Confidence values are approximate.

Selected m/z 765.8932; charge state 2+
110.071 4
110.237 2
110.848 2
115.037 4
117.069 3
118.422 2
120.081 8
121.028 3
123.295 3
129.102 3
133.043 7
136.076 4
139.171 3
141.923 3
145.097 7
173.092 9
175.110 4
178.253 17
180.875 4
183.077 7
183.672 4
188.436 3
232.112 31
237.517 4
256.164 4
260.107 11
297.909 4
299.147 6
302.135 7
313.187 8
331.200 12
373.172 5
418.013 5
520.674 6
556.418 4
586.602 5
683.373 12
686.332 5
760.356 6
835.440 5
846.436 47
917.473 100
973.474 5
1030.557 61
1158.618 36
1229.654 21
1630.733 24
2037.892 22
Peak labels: 256.164: y2, 313.187: y3, 683.373: y6, 846.436: y7, 917.473: y8, 1030.557: y9, 1158.618: y10, 1229.654: y11, 173.092: b2, 302.135: b3, 373.172: b4, 145.097: a2, 136.076: imm Y
Candidate: TAEAQLAYELQGAR(+10) - 0.99
PTMs: a heavy SILAC label on R14 | Error: +0.3 ppm | Share of listed intensity explained: 57% | Bond coverage: 9 of 13 | Source protein: Flotillin-2 (FLOT2, Q14254) | Taxon: Homo sapiens | Observed mass: 1529.772 Da | Order taken from the database: T1-A2, E9-Q11, A13-R14

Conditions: Sample source (organism): Homo sapiens. The sample: strain: Jurkat T cells with heavy-labelled Raji B cells; material: PD-1-OST affinity-purified complexes from cell lysate; extract: Strep-Tactin affinity purification. The proteins underwent trypsin digestion. Instrument of acquisition: Orbitrap Fusion Lumos. Where isotope peaks gave a fragment's charge, it was converted to its singly charged m/z.